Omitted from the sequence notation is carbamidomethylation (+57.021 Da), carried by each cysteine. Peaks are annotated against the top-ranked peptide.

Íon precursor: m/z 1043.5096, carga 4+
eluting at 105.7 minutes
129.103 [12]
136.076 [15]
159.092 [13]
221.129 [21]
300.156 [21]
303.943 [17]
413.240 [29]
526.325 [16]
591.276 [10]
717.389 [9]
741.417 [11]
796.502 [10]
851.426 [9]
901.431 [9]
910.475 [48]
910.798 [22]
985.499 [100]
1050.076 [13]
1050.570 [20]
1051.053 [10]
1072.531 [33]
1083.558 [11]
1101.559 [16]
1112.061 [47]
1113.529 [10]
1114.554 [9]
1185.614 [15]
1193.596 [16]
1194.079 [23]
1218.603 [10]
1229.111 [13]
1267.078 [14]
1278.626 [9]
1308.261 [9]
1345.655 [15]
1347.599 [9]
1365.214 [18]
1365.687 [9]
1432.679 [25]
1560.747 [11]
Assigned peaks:
717.389 → y6
1112.061 → y20²⁺
1193.596 → y21²⁺
1229.111 → y22²⁺
1278.626 → y23²⁺
136.076 → immonium Y
Top hit: KLYPSESYLQNYEVAYPDCSPVHLISEASLVDLNTR
Assignment confidence: uncertain
Neutral mass: 4170.009 Da

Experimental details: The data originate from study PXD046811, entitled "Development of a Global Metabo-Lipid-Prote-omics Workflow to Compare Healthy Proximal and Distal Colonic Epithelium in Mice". Species sampled: Mus musculus. Recorded for this sample: genotype: wild type; health: healthy. The protease here was trypsin. The instrument was Q Exactive HF-X, and the fragmentation method was HCD.